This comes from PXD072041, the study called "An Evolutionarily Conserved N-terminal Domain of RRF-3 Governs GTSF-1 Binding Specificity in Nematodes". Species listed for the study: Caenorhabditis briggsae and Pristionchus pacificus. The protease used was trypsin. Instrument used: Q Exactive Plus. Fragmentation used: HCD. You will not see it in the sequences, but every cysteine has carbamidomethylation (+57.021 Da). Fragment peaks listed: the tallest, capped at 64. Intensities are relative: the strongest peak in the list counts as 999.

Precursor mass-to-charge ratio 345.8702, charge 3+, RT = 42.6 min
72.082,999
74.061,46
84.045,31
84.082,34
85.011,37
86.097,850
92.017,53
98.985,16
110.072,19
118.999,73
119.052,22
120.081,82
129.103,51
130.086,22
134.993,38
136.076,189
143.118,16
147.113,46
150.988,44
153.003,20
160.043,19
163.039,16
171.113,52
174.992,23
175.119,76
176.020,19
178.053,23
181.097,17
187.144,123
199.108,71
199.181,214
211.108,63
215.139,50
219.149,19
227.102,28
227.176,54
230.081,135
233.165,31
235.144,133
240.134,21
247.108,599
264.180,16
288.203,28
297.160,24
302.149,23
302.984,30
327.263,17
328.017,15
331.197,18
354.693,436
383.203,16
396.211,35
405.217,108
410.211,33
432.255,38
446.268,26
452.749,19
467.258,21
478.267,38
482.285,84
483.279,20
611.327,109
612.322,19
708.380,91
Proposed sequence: LLTPEGHLR
Match confidence: 0.99
Modified residues: none
Chemical formula: C46H78N14O13
Monoisotopic mass: 1034.5873 Da
Error: +1.4 ppm
Matched intensity: 38%
Backbone bonds with an ion: 6 of 8
Protein match: Nra-4 (WBGene00092159, A0A8R1Y7I9)
Species: Pristionchus pacificus
Order not shown by the fragments: G6-H7
Annotated peaks:
72.082,999 (?)
74.061,46 (imm T)
84.045,31 (imm E-H2O)
84.082,34 (?)
85.011,37 (?)
86.097,850 (imm L/I)
92.017,53 (?)
98.985,16 (?)
110.072,19 (imm H)
118.999,73 (?)
119.052,22 (?)
120.081,82 (?)
129.103,51 (?)
130.086,22 (?)
134.993,38 (?)
136.076,189 (?)
143.118,16 (?)
147.113,46 (?)
150.988,44 (?)
153.003,20 (?)
160.043,19 (?)
163.039,16 (?)
171.113,52 (?)
174.992,23 (?)
175.119,76 (y1)
176.020,19 (?)
178.053,23 (?)
181.097,17 (?)
187.144,123 (?)
199.108,71 (?)
199.181,214 (a2)
211.108,63 (?)
215.139,50 (?)
219.149,19 (?)
227.102,28 (?)
227.176,54 (b2)
230.081,135 (?)
233.165,31 (?)
235.144,133 (?)
240.134,21 (?)
247.108,599 (?)
264.180,16 (?)
288.203,28 (y2)
297.160,24 (y5-H2O²⁺)
302.149,23 (?)
302.984,30 (?)
327.263,17 (?)
328.017,15 (?)
331.197,18 (?)
354.693,436 (y6²⁺)
383.203,16 (?)
396.211,35 (y7-H2O²⁺)
405.217,108 (y7²⁺)
410.211,33 (?)
432.255,38 (?)
446.268,26 (?)
452.749,19 (?)
467.258,21 (?)
478.267,38 (?)
482.285,84 (y4)
483.279,20 (?)
611.327,109 (y5)
612.322,19 (?)
708.380,91 (y6)